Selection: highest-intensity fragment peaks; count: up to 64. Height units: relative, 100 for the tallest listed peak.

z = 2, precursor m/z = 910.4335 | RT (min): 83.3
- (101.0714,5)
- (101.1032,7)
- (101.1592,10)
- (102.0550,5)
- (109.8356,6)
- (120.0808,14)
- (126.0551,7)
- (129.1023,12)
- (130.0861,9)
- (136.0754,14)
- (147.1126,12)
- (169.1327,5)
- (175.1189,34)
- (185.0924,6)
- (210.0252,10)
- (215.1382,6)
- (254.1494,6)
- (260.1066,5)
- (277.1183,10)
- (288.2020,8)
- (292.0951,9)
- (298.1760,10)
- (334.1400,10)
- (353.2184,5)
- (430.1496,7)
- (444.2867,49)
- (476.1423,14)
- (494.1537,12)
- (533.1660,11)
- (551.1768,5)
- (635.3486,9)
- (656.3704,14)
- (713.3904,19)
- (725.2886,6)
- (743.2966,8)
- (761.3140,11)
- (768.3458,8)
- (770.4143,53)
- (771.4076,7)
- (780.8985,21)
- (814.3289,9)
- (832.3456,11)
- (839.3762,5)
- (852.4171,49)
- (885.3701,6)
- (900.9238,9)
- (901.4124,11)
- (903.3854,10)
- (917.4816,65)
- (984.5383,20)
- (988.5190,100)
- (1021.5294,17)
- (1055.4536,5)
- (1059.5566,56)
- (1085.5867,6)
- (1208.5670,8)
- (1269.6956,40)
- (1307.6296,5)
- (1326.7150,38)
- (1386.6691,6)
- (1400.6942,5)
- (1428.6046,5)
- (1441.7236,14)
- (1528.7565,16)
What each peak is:
175.1189 → y1 +R
288.2020 → y2 +I
444.2867 → y4 +GV
656.3704 → y6 +PD
713.3904 → y7 +G
770.4143 → y8 +G
917.4816 → y9 +F
988.5190 → y10 +A
1059.5566 → y11 +A
1269.6956 → y13 +PL
635.3486 → y13(2+)
1326.7150 → y14 +G
1528.7565 → y16 +SD
292.0951 → b3 +SGM[Oxidation]
494.1537 → b5 +SD
551.1768 → b6 +G
761.3140 → b8 +PL
832.3456 → b9 +A
903.3854 → b10 +A
476.1423 → b5-H2O
533.1660 → b6-H2O
743.2966 → b8-H2O
768.3458 → b9-CH4SO
885.3701 → b10-H2O
353.2184 → internal PLAA
120.0808 → immonium F
First choice: SGM[Oxidation]SDGPLAAFGGPDGVIR
Confidence: 99%
Lower-ranked matches: none close
Mods: oxidation on M3; Calculated monoisotopic mass: 1818.8570 Da; Precursor error: -2.5 ppm; Matched intensity: 63%; Bonds covered: 12 of 18; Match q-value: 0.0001; Source protein: Uncharacterized protein (AXG93_4324s1290, A0A176W1P3); Observed mass: 1818.852 Da; Stretches of unproven order: S1-M3, S4-D5, P7-L8, P14-D15, G16-V17

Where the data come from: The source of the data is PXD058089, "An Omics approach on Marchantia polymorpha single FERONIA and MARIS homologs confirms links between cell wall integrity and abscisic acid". Sampled organism(s): Marchantia polymorpha. Sample details: run type: fraction series; material: thallus with rhizoids; pooled conditions: Tak-1, Tak-2, Mpfer-1, Mpmri-1; extract: strong cation exchange fractionation; fraction: SCX fraction 5. The proteins were cleaved with trypsin. Fragmentation by HCD; spectra measured on Q Exactive Plus.